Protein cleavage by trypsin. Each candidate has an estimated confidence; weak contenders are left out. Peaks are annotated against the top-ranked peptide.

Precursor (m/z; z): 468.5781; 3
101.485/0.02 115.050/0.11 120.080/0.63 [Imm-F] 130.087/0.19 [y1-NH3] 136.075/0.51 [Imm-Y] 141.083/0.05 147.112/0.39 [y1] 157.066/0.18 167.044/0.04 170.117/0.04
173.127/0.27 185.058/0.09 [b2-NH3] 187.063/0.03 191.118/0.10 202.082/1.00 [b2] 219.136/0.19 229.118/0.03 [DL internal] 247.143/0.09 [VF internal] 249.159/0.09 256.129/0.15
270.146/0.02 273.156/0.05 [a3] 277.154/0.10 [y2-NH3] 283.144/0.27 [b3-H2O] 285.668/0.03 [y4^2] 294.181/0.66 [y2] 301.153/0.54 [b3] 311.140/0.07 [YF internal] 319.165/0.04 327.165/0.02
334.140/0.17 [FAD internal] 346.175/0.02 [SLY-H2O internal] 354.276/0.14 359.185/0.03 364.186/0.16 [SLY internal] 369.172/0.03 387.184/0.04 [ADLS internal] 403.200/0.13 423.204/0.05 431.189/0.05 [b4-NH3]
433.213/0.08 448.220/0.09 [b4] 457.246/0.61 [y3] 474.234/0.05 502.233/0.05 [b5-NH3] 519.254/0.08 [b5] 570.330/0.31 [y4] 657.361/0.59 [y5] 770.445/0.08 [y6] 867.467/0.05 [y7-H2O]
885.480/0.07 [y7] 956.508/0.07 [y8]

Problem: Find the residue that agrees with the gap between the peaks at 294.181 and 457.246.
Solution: A gap of 163.065 fits tyrosine (Y), residue mass 163.063.

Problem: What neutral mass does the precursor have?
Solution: The calculation (m/z − 1.00728) × 3 returns 1402.712 Da.

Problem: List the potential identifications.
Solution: SNVFADLSLYFK
Confidence: 0.99
Runners-up: nothing close

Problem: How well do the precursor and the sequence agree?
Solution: Calculated m/z 468.5784 implies an error of -0.6 ppm.

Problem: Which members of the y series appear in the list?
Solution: y1, y2, y3, y4, y5, y6, y7 and y8.

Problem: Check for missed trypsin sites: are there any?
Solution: No, none.